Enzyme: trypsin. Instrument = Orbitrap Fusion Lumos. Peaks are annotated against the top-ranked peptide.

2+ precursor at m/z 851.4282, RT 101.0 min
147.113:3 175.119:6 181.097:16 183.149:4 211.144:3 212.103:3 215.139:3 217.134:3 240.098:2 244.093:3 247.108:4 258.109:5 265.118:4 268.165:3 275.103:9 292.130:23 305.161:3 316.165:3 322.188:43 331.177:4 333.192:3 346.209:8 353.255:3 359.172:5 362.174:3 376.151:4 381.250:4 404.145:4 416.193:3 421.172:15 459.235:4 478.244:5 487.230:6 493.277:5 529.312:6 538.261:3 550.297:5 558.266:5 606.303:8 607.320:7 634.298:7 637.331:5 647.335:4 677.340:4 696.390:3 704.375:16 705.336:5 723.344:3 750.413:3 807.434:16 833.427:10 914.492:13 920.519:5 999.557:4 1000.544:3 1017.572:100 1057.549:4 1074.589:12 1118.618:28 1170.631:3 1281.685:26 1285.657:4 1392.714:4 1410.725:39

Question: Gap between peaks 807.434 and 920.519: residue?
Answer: Spacing 113.085 -> leucine or isoleucine (L/I), residue mass 113.084.

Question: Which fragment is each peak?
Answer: 175.12 = y1; 183.15 = internal PL-CO; 211.14 = internal PL; 240.10 = internal QE-H2O; 247.11 = internal YT-H2O; 258.11 = internal QE; 265.12 = internal YT; 268.17 = internal PLG; 275.10 = b2-NH3; 292.13 = b2; 305.16 = y2-NH3; 322.19 = y2; 381.25 = internal PLGL; 404.15 = b3-NH3; 421.17 = b3; 538.26 = y4; 637.33 = y5; 750.41 = y6; 807.43 = y7; 920.52 = y8; 999.56 = y9-H2O; 1000.54 = y9-NH3; 1017.57 = y9; 1118.62 = y10; 1281.69 = y11; 1392.71 = y12-H2O; 1410.73 = y12

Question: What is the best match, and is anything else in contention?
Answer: YQEYTPLGLVTDFR
Assignment confidence: high, 99%

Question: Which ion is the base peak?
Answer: At m/z 1017.572 the ion is y9, which denotes the last 9 residues (PLGLVTDFR), charge 1+.